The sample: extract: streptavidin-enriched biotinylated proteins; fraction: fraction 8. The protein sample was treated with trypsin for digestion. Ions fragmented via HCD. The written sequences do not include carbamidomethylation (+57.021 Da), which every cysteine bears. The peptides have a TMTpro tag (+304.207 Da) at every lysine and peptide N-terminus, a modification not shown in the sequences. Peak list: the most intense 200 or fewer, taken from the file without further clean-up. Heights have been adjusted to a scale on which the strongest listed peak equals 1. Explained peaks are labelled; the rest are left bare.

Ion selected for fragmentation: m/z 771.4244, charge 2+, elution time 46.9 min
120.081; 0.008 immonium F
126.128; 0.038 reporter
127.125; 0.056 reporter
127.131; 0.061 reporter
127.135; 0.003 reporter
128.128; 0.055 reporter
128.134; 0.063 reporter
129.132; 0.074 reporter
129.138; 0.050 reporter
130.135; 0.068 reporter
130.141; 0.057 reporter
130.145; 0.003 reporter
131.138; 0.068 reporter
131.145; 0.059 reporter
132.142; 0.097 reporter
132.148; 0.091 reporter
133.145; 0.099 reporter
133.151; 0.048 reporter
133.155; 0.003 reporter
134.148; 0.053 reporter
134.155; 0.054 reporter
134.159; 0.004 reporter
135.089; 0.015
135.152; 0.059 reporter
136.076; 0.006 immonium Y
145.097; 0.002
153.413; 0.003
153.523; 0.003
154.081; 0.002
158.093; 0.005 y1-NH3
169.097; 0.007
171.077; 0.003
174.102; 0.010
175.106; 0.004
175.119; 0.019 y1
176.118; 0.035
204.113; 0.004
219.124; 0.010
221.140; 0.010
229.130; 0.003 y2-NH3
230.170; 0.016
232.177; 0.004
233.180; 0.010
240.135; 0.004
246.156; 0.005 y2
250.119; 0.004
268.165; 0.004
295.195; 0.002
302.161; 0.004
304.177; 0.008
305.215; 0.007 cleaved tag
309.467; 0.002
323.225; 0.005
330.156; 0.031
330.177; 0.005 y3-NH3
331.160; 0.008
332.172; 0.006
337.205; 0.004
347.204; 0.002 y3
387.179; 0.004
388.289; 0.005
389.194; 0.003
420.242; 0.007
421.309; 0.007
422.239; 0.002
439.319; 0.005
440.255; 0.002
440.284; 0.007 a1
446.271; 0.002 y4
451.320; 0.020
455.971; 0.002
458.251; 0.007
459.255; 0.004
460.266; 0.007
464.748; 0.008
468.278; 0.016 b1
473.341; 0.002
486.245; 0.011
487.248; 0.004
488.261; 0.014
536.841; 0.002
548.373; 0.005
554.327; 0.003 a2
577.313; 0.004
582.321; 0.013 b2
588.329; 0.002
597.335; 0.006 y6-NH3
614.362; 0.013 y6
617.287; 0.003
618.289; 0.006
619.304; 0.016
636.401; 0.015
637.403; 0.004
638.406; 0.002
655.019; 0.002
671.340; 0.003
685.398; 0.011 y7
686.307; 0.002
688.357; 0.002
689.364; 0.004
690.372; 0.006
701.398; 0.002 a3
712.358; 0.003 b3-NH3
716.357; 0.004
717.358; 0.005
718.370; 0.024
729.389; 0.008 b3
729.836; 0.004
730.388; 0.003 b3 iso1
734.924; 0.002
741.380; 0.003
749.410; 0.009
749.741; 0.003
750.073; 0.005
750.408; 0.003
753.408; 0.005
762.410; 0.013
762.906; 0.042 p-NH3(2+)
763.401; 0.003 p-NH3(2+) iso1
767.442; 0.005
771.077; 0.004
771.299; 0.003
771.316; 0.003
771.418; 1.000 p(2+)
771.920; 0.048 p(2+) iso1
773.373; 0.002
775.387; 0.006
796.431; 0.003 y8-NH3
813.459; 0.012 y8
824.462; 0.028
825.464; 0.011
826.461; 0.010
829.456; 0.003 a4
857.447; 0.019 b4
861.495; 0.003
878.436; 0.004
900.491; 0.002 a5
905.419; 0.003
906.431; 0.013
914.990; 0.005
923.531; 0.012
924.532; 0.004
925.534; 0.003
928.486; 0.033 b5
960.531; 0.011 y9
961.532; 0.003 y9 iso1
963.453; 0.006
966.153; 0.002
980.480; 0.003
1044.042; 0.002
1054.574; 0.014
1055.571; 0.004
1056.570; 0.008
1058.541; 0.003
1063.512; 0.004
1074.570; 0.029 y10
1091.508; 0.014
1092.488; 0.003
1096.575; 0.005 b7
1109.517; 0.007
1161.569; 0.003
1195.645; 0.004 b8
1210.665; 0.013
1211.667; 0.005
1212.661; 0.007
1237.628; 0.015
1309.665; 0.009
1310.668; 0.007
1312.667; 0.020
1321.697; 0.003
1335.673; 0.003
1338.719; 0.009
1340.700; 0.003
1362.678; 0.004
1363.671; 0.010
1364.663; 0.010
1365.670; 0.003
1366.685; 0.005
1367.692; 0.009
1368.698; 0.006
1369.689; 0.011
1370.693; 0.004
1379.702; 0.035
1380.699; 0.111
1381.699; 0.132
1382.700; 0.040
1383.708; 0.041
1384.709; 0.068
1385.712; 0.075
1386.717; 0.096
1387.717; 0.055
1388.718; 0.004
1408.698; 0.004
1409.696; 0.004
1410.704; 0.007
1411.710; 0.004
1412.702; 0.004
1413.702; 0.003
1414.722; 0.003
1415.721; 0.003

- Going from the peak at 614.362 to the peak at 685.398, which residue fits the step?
  Between the peaks lies a gap of 71.036, matching alanine (A), for which the residue mass is 71.037.

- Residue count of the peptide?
  The peptide is 11 residues long.

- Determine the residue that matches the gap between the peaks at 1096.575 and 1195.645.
  Measured gap 99.070 versus residue mass 99.068: a match to valine (V).

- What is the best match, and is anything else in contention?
  YNFQAPAVTAR (99%)